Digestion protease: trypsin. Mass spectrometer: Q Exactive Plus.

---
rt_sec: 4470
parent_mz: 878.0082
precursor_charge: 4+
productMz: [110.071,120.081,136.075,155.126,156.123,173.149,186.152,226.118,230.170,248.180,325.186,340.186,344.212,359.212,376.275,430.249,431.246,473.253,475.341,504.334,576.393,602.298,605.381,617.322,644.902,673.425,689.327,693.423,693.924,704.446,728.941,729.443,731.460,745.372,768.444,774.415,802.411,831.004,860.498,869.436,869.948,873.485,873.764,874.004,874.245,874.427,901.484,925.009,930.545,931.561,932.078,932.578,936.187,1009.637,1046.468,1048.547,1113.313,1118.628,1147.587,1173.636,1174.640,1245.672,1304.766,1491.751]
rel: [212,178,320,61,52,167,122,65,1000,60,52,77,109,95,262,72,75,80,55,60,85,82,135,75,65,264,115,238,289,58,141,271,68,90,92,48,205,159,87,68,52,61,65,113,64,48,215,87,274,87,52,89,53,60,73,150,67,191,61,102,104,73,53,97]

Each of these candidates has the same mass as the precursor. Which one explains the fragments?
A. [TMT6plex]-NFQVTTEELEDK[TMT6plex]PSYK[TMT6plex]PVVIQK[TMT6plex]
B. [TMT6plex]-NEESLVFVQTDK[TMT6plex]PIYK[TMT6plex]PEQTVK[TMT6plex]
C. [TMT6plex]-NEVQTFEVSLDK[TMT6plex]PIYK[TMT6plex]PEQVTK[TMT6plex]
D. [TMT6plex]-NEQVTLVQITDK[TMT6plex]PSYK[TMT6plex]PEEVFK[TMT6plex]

Option B, [TMT6plex]-NEESLVFVQTDK[TMT6plex]PIYK[TMT6plex]PEQTVK[TMT6plex].

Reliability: 0.99
Fragment assignments: [(120.081, "immonium F"), (136.075, "immonium Y"), (230.170, "cleaved tag"), (344.212, "b1"), (376.275, "y1"), (473.253, "b2"), (475.341, "y2"), (576.393, "y3"), (602.298, "b3"), (673.425, "y11³⁺"), (689.327, "b4"), (704.446, "y4"), (731.460, "K[TMT6plex]PIY internal"), (774.415, "a5"), (802.411, "b5"), (831.004, "y10²⁺"), (860.498, "b16³⁺"), (873.485, "a6"), (901.484, "b6"), (925.009, "b12²⁺"), (930.545, "y6"), (1009.637, "y11²⁺"), (1048.547, "b7"), (1304.766, "y16²⁺"), (1491.751, "b11")]